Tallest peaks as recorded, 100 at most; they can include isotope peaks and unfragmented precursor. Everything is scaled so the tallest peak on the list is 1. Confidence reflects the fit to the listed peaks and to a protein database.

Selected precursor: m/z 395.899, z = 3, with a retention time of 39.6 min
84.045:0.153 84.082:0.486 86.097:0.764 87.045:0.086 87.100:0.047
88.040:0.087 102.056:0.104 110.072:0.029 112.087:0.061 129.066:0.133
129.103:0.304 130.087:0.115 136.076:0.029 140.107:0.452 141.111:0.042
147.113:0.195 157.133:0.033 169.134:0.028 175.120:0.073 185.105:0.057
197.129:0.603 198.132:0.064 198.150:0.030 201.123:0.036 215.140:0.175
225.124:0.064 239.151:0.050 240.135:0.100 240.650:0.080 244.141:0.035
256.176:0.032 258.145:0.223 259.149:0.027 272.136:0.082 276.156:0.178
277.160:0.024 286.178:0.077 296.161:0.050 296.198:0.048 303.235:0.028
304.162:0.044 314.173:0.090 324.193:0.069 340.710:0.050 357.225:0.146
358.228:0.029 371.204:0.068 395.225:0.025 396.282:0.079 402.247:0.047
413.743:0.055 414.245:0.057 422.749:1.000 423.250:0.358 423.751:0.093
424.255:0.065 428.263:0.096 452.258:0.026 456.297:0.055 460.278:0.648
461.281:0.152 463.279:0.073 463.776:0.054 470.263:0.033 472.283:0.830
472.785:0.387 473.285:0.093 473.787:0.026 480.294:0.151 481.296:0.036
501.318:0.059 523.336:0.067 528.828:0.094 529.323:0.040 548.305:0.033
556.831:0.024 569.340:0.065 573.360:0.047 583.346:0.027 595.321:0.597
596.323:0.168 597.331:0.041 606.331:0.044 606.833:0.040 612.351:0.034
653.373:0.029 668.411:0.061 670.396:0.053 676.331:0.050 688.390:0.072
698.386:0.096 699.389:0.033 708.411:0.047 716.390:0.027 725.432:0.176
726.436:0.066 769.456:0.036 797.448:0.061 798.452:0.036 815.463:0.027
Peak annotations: 147.11 is y1; 276.16 is y2; 460.28 is y3; 573.36 is y4; 688.39 is y5; 422.75 is y6++; 472.28 is y7++; 528.83 is y8++; 129.10 is y1-H2O; 130.09 is y1-NH3; 258.15 is y2-H2O; 413.74 is y6-H2O++; 463.28 is y7-H2O++; 225.12 is b2-H2O; 324.19 is b3-H2O; 480.29 is b4-H2O; 240.65 is b4-H2O++; 595.32 is b5-H2O; 708.41 is b6-H2O; 102.06 is a1; 215.14 is a2; 244.14 is RD-CO internal; 256.18 is VR internal; 272.14 is RD internal; 286.18 is K(prop)E-CO internal; 296.16 is K(prop)E-H2O internal; 314.17 is K(prop)E internal; 371.20 is VRD internal; 569.34 is RDIK(prop) internal; 84.05 is immonium E-H2O; 84.08 is immonium K-NH3; 86.10 is immonium L/I; 88.04 is immonium D; 112.09 is immonium R-NH3; 87.10 is immonium L/I isotope; 259.15 is y2-H2O isotope; 277.16 is y2 isotope; 414.25 is y6-H2O++ isotope; 423.25 is y6++ isotope; 423.75 is y6++ 2nd isotope; 424.26 is y6++ 3rd isotope; 461.28 is y3 isotope; 472.79 is y7++ isotope; 473.29 is y7++ 2nd isotope; 473.79 is y7++ 3rd isotope; 481.30 is b4-H2O isotope; 596.32 is b5-H2O isotope; 597.33 is b5-H2O 2nd isotope
Top hit: EIVRDIK(prop)EK
ID confidence: high, 90%
Runners-up: none
Modified residues: propionylation on K7; Elemental formula: C52H92N14O17; Intensity explained: 70%; Cleavages seen: 8 of 8; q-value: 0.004; Order taken from the database: none

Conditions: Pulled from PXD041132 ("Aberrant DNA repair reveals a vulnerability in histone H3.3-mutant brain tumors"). Origin (species): Homo sapiens. Proteins were proteolysed with trypsin. Data were collected with HCD fragmentation on Q Exactive HF.